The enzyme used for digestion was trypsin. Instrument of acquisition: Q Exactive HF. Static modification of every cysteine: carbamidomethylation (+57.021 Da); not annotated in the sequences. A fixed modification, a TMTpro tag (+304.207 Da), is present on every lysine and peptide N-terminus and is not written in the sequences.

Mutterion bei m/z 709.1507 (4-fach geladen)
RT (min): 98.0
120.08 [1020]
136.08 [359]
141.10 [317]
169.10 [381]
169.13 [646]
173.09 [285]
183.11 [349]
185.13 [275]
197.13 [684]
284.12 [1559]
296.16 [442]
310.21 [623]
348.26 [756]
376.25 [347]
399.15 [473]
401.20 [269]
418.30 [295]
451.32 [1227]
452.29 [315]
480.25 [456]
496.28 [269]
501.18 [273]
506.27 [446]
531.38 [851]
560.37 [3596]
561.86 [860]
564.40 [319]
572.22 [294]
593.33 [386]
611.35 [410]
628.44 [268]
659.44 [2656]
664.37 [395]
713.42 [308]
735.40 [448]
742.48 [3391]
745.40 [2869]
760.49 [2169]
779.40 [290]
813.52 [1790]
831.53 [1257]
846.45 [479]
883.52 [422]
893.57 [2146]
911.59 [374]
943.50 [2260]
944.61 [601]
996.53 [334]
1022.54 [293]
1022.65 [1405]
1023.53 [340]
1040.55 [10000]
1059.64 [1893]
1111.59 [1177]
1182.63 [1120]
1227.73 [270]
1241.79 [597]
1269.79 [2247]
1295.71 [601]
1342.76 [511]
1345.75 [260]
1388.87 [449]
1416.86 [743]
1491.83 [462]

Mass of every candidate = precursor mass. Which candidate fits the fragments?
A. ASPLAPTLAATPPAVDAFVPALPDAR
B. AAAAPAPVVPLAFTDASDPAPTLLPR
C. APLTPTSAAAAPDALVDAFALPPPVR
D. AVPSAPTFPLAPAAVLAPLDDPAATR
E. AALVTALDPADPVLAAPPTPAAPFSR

Option E, AALVTALDPADPVLAAPPTPAAPFSR.

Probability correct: 0.99
Peaks accounted for: y4 506.27 | y7 745.40 | y8 846.45 | y9 943.50 | y10 1040.55 | y11 1111.59 | y12 1182.63 | y13 1295.71 | y15 1491.83 | b1 376.25 | b3 560.37 | b4 659.44 | b5 760.49 | b6 831.53 | b7 944.61 | b8 1059.64 | b10 1227.73 | b11 1342.76 | y10-H2O 1022.54 | y10-NH3 1023.53 | b5-H2O 742.48 | b6-H2O 813.52 | a1 348.26 | int. PA-CO 141.10 | int. PA 169.10 | int. PV-CO 169.13 | int. TA 173.09 | int. AL 185.13 | int. PV 197.13 | int. DPA 284.12 | int. PPT 296.16 | int. PVL 310.21 | int. DPAD 399.15 | int. TALD 401.20 | int. PVLAA 452.29 | int. PADPV 480.25 | int. PADPVL 593.33 | imm(F) 120.08